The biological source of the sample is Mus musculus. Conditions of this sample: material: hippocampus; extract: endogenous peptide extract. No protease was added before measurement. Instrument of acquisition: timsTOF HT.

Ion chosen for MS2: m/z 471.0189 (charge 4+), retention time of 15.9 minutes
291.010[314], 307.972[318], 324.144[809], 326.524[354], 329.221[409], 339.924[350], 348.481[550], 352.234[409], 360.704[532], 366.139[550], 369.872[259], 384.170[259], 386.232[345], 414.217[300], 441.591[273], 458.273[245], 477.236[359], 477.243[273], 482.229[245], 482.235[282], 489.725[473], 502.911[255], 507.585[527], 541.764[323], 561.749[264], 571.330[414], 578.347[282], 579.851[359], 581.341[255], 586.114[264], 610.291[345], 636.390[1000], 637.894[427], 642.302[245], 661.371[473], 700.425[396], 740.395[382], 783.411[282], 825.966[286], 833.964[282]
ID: PGGGNVQIQNKKVDISKV 60% / other 40%
Neutral mass: 1880.046 Da
Fragment matches:
291.010[314] "none", 307.972[318] "none", 324.144[809] "none", 326.524[354] "none", 329.221[409] "internal ISK", 339.924[350] "none", 348.481[550] "none", 352.234[409] "none", 360.704[532] "none", 366.139[550] "b5-NH3", 369.872[259] "none", 384.170[259] "none", 386.232[345] "y7-NH3++", 414.217[300] "none", 441.591[273] "none", 458.273[245] "none", 477.236[359] "none", 477.243[273] "none", 482.229[245] "none", 482.235[282] "b6", 489.725[473] "none", 502.911[255] "none", 507.585[527] "none", 541.764[323] "none", 561.749[264] "none", 571.330[414] "y10-NH3++", 578.347[282] "none", 579.851[359] "y10++", 581.341[255] "none", 586.114[264] "none", 610.291[345] "b7", 636.390[1000] "y11++", 637.894[427] "none", 642.302[245] "none", 661.371[473] "none", 700.425[396] "y12++", 740.395[382] "none", 783.411[282] "none", 825.966[286] "none", 833.964[282] "none"